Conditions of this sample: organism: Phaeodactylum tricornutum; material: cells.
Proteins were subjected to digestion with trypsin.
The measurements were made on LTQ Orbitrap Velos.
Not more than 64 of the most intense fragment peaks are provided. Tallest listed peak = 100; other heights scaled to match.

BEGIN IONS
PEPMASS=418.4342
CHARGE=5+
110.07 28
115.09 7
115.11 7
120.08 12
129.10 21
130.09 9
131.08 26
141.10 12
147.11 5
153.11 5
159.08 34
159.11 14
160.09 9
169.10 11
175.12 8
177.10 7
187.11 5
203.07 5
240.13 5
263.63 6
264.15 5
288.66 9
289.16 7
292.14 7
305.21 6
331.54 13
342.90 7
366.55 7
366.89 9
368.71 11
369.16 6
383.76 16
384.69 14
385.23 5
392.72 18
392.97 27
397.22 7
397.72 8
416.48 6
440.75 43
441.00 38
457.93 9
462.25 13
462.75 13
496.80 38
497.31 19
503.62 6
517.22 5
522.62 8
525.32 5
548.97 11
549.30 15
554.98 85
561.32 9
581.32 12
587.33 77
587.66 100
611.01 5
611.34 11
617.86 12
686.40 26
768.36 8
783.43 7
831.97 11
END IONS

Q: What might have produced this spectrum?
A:
#1 VSAAPPGHHLEPEIKPRPR: 99%

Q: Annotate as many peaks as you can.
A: 110.07 (Imm-H), 159.11 (a2), 169.10 (b2-H2O), 175.12 (y1), 187.11 (b2), 240.13 (b3-H2O), 331.54 (y8+++), 383.76 (y6++), 457.93 (y11+++), 496.80 (y8++), 503.62 (y12+++), 522.62 (y13+++), 525.32 (y4), 554.98 (y14+++), 561.32 (y9++), 587.33 (y15+++), 587.66 (y15+++ isotope), 611.01 (y16+++), 617.86 (y10++), 686.40 (y11++), 783.43 (y13++), 831.97 (y14++)